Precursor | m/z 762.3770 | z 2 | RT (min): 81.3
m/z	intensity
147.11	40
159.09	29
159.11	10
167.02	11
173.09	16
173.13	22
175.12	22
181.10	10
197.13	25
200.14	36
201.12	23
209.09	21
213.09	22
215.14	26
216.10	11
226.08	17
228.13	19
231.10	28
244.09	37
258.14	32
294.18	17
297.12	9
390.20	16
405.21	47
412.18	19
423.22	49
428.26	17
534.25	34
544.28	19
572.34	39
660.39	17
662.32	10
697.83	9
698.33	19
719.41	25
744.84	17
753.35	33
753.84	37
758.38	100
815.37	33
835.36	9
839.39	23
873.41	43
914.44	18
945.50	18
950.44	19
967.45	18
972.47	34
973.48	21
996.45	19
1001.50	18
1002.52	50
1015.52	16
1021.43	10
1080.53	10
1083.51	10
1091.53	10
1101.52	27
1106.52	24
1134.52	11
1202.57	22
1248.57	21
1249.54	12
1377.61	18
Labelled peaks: 147.11 = y1, 758.38 = y6, 873.41 = y7, 972.47 = y8, 1202.57 = y10, 209.09 = b2, 423.22 = b4, 1101.52 = b10, 1248.57 = b11, 1377.61 = b12, 258.14 = y2-H2O, 405.21 = b4-H2O, 534.25 = b5-H2O, 1083.51 = b10-H2O, 181.10 = a2, 294.18 = a3, 753.35 = precursor-H2O(2+)
Peptide: (-17.03)-QPITEVDPTHFEK
Reliability: 90%
PTMs: cyclisation to pyroglutamate on the N-terminus
Elemental formula: C69H102N16O23
Monoisotopic mass: 1522.7304 Da
Error: +6.0 ppm
Cleavages seen: 9 of 12
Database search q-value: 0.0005
Protein match: Tyrosine-protein kinase (Jak1, A6JRN2)
Residues: 859-871
Residues whose order the peaks leave open: Q1-P2, P8-H10

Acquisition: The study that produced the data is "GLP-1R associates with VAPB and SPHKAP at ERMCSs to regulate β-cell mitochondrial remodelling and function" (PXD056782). Material from Rattus norvegicus was analysed. Recorded for this sample: material: beta cell line (insulinoma cells); extract: anti-FLAG co-immunoprecipitate, on-bead tryptic digest. Digestion enzyme: trypsin. Acquisition details: instrument Q Exactive, fragmentation HCD.